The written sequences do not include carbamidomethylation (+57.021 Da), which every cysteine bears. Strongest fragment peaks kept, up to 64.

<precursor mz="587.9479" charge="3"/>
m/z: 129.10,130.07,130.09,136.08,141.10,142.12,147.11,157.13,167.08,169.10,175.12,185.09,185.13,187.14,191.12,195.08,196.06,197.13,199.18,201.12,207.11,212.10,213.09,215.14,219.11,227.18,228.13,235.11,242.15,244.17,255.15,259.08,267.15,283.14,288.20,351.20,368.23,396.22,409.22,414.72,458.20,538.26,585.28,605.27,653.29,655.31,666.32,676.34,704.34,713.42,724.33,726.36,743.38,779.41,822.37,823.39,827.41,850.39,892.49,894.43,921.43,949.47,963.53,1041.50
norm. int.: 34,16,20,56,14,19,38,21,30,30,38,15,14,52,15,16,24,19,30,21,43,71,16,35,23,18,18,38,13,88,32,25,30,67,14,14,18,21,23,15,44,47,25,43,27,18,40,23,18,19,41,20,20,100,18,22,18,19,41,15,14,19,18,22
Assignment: EM[Oxidation]PPHIFAVADEAYR [0.99]
Elemental formula: C79H116N20O24S
Calculated monoisotopic mass: 1760.8192 Da
Backbone bonds with an ion: 9 of 14
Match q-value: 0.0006
Protein's organism: Caenorhabditis elegans
Fragment matches:
136.08,imm. Y
538.26,y4
724.33,y6
175.12,y1
653.29,y5
259.08,b2-H2O
409.22,y3
1041.50,y9
823.39,y7
743.38,y13²⁺
850.39,b7-H2O
213.09,b2-CH4SO
894.43,y8
921.43,b8-H2O
242.15,internal-AVA

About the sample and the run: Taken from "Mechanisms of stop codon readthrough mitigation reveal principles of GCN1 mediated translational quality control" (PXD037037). Species in the dataset: Caenorhabditis elegans and Homo sapiens. Enzymatic digestion was performed using trypsin. Instrument = Q Exactive HF; fragmentation = HCD.